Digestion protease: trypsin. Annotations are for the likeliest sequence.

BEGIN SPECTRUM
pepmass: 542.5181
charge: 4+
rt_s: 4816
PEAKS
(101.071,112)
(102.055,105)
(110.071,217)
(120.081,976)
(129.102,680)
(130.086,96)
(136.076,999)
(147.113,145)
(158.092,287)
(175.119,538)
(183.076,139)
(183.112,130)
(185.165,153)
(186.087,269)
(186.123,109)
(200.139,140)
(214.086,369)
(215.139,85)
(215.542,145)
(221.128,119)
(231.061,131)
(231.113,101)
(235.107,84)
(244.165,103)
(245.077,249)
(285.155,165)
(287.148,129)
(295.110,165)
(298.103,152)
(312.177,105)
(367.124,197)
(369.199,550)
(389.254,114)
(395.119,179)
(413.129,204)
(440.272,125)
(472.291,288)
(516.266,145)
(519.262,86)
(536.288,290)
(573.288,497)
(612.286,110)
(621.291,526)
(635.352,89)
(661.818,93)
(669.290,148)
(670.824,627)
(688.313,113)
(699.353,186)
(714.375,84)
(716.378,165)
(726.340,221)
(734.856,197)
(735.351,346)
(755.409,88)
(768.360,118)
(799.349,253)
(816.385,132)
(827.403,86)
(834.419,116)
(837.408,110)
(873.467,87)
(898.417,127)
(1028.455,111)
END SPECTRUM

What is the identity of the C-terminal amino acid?
It is arginine (R).

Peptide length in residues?
18 residues in total.

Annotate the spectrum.
y1+ +R 175.119; y2+ +H 312.177; y3+ +G 369.199; y4+ +F 516.266; y5+ +G 573.288; y5++ 287.148; y6+ +N[Deamidated] 688.313; y9+ +PNE 1028.455; y11++ +GR 621.291; y12++ +V 670.824; y13++ +Q 734.856; y14++ +Y 816.385; b3+ +KLF 389.254; b4+ +M[Oxidation] 536.288; b5+ +Y 699.353; b6+ +Q 827.403; y1-NH3+ 158.092; y7-H2O+ 799.349; y11-H2O++ 612.286; y12-H2O++ 661.818; y13-NH3++ 726.340; b3-H2O++ 186.123; b4-CH4SO+ 472.291; b4-NH3+ 519.262; b5-CH4SO+ 635.352; internal-EN[Deamidated] 245.077; internal-QVG 285.155; internal-FM[Oxidation] 295.110; immonium Q 101.071; immonium E 102.055; immonium H 110.071; immonium F 120.081; immonium Y 136.076; y13++ isotope 735.351

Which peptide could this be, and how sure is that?
KLFM[Oxidation]YQVGRPNEN[Deamidated]GFGHR
Probability correct: 99%

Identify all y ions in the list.
y1, y2, y3, y4, y5, y6, y9, y11, y12, y13 and y14.

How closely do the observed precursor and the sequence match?
Expected m/z 542.5180; deviation +0.2 ppm.

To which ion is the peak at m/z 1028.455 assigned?
m/z: 1028.455 | Ion: y9+ | Description: the last 9 residues (PNENGFGHR), charge 1+